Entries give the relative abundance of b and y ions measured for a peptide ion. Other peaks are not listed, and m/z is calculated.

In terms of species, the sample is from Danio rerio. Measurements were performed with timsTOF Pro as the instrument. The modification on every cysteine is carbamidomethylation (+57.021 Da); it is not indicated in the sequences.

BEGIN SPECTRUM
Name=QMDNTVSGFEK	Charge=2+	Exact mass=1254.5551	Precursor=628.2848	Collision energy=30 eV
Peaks
260.106,"47"(b2) 276.155,"24"(y2) 375.133,"39"(b3) 423.224,"21"(y3) 480.245,"19"(y4) 567.277,"100"(y5)
590.224,"6"(b5) 666.346,"54"(y6) 689.292,"22"(b6) 767.393,"18"(y7) 881.436,"33"(y8) 996.463,"34"(y9)
1127.504,"15"(y10)
END SPECTRUM

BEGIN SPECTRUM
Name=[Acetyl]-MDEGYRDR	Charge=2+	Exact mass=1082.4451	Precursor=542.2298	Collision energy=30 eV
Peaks
289.085,"58"(b2) 290.146,"100"(y2) 446.247,"24"(y3) 475.149,"53"(b4) 609.310,"39"(y4) 666.332,"61"(y5)
794.314,"30"(b6) 795.374,"41"(y6) 909.341,"39"(b7) 910.401,"41"(y7)
END SPECTRUM

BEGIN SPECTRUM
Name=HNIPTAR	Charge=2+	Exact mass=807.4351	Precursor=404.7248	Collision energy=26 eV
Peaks
246.156,"26"(y2) 252.109,"15"(b2) 347.204,"12"(y3) 365.193,"27"(b3) 444.257,"98"(y4) 557.341,"91"(y5)
563.294,"9"(b5) 634.331,"12"(b6) 671.383,"100"(y6)
END SPECTRUM

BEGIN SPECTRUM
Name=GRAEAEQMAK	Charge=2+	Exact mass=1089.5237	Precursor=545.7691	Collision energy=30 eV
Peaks
214.130,"12"(b2) 218.150,"16"(y2) 285.167,"17"(b3) 349.190,"20"(y3) 414.210,"30"(b4) 477.249,"22"(y4)
485.247,"33"(b5) 606.292,"11"(y5) 614.289,"100"(b6) 677.329,"4"(y6) 742.348,"88"(b7) 806.371,"13"(y7)
873.388,"28"(b8) 877.408,"7"(y8) 944.425,"17"(b9)
END SPECTRUM

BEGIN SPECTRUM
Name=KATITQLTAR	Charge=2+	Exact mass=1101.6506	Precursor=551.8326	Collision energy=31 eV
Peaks
301.187,"40"(b3) 347.204,"64"(y3) 414.271,"24"(b4) 460.288,"45"(y4) 515.319,"10"(b5) 588.346,"100"(y5)
643.377,"48"(b6) 689.394,"55"(y6) 756.461,"11"(b7) 802.478,"67"(y7) 903.526,"31"(y8) 974.563,"67"(y9)
END SPECTRUM

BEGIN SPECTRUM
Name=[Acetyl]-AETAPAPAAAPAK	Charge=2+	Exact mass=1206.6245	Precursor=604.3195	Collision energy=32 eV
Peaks
243.098,"37"(b2) 315.203,"63"(y3) 344.145,"63"(b3) 386.240,"46"(y4) 457.277,"70"(y5) 512.235,"76"(b5)
625.367,"100"(y7) 696.404,"27"(y8) 793.457,"86"(y9) 864.494,"63"(y10)
END SPECTRUM

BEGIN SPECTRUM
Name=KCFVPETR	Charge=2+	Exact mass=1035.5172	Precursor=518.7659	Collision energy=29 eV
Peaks
276.167,"96"(y2) 436.201,"75"(b3) 502.262,"54"(y4) 535.270,"67"(b4) 601.330,"100"(y5) 748.399,"83"(y6)
908.429,"48"(y7)
END SPECTRUM

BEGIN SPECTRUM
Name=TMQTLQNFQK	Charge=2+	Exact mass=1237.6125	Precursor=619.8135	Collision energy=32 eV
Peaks
233.095,"33"(b2) 275.171,"47"(y2) 361.154,"53"(b3) 422.240,"31"(y3) 462.202,"50"(b4) 536.283,"53"(y4)
575.286,"32"(b5) 664.341,"53"(y5) 777.425,"100"(y6) 817.387,"9"(b7) 878.473,"39"(y7) 964.456,"27"(b8)
1006.532,"34"(y8) 1092.514,"32"(b9)
END SPECTRUM

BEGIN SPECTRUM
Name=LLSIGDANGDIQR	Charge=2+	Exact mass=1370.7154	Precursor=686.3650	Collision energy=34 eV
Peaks
227.175,"70"(b2) 303.178,"31"(y2) 314.207,"54"(b3) 416.262,"34"(y3) 427.292,"74"(b4) 484.313,"36"(b5)
531.289,"59"(y4) 588.310,"37"(y5) 599.340,"16"(b6) 670.377,"41"(b7) 702.353,"33"(y6) 773.390,"100"(y7)
888.417,"13"(y8) 945.438,"46"(y9) 1058.522,"13"(y10) 1145.555,"64"(y11)
END SPECTRUM

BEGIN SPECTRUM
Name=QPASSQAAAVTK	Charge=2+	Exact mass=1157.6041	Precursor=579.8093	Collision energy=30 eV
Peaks
248.160,"79"(y2) 347.229,"92"(y3) 384.188,"50"(b4) 418.266,"44"(y4) 471.220,"31"(b5) 489.303,"45"(y5)
560.340,"100"(y6) 599.278,"61"(b6) 670.315,"60"(b7) 688.399,"98"(y7) 741.353,"35"(b8) 775.431,"18"(y8)
812.390,"79"(b9) 862.463,"48"(y9) 933.500,"40"(y10) 1012.506,"58"(b11) 1030.553,"61"(y11)
END SPECTRUM

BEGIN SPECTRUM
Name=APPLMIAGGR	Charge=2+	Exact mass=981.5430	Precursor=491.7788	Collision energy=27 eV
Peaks
232.140,"7"(y2) 266.150,"7"(b3) 289.162,"7"(y3) 360.199,"16"(y4) 379.234,"8"(b4) 473.283,"24"(y5)
510.274,"10"(b5) 604.324,"37"(y6) 623.359,"7"(b6) 717.408,"21"(y7) 751.417,"11"(b8) 808.439,"8"(b9)
814.460,"100"(y8) 911.513,"5"(y9)
END SPECTRUM

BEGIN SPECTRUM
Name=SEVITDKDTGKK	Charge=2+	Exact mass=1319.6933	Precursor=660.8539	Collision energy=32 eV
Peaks
217.082,"78"(b2) 275.208,"25"(y2) 316.150,"100"(b3) 332.229,"17"(y3) 429.234,"62"(b4) 433.277,"82"(y4)
530.282,"12"(b5) 548.304,"31"(y5) 645.309,"21"(b6) 676.399,"19"(y6) 773.404,"27"(b7) 791.426,"30"(y7)
888.431,"18"(b8) 892.473,"29"(y8) 989.479,"16"(b9) 1005.557,"8"(y9) 1046.500,"16"(b10) 1104.626,"27"(y10)
1174.595,"7"(b11)
END SPECTRUM

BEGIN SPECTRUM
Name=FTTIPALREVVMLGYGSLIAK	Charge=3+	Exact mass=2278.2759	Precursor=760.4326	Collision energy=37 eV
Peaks
218.150,"51"(y2) 249.123,"100"(b2) 331.234,"15"(y3) 350.171,"34"(b3) 376.221,"20"(y7++) 444.318,"18"(y4)
461.274,"57"(y9++) 463.255,"29"(b4) 515.290,"21"(b9++) 531.350,"22"(y5) 560.308,"30"(b5) 564.824,"79"(b10++)
576.328,"51"(y11++) 588.372,"29"(y6) 631.345,"29"(b6) 679.879,"37"(b12++) 736.421,"38"(b13++) 744.429,"15"(b7)
751.435,"36"(y7) 768.434,"39"(y14++) 808.456,"41"(y8) 824.976,"39"(y15++) 860.495,"21"(y16++) 900.530,"38"(b8)
909.021,"48"(y17++) 921.540,"38"(y9) 965.563,"46"(y18++) 1016.087,"35"(y19++) 1052.581,"41"(y10) 1066.611,"41"(y20++)
1067.093,"27"(b20++) 1128.641,"37"(b10) 1151.649,"9"(y11) 1227.710,"38"(b11) 1358.750,"7"(b12)
END SPECTRUM

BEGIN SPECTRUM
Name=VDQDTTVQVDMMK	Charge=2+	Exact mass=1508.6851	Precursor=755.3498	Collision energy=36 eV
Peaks
278.153,"16"(y2) 343.161,"40"(b3) 409.194,"18"(y3) 458.188,"54"(b4) 524.221,"70"(y4) 559.236,"53"(b5)
623.289,"100"(y5) 660.284,"18"(b6) 751.348,"37"(y6) 759.352,"13"(b7) 850.416,"33"(y7) 951.464,"10"(y8)
1052.511,"11"(y9) 1101.506,"9"(b10) 1232.546,"32"(b11)
END SPECTRUM